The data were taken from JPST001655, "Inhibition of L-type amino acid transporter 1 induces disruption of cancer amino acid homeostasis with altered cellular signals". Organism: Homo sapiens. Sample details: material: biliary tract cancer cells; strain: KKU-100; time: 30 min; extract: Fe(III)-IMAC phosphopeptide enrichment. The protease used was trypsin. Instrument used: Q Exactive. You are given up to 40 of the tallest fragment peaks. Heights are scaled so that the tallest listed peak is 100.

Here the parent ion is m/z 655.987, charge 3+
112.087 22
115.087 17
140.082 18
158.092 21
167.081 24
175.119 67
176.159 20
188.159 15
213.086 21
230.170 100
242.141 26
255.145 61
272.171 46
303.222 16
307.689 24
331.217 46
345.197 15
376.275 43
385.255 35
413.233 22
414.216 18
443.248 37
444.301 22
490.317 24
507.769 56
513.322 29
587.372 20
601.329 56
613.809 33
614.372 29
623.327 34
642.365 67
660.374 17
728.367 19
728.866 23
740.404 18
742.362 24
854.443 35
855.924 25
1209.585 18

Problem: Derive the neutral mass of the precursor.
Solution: 1964.939 Da [(m/z − 1.00728) × 3].

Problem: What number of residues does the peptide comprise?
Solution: 14 amino acid residues.

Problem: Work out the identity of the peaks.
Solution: {"imm. R-NH3": 112.087, "y1-NH3": 158.092, "y1": 175.119, "internal PD": 213.086, "intact tag": 230.170, "y2-NH3": 255.145, "y2": 272.171, "a1": 303.222, "b1": 331.217, "y3": 385.255, "y7^2": 443.248, "b2": 444.301, "y8^2": 507.769, "b3-H3PO4": 513.322, "y5": 601.329, "y10^2": 613.809, "precursor-H3PO4^3": 623.327, "b4-H3PO4": 642.365, "y6-NH3": 740.404, "b11-H3PO4^2": 742.362, "b6-H3PO4": 854.443, "y10-NH3": 1209.585}

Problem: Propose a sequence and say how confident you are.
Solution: [TMT6plex]-TIS[Phospho]EPDEQRSELPR
Reliability: firm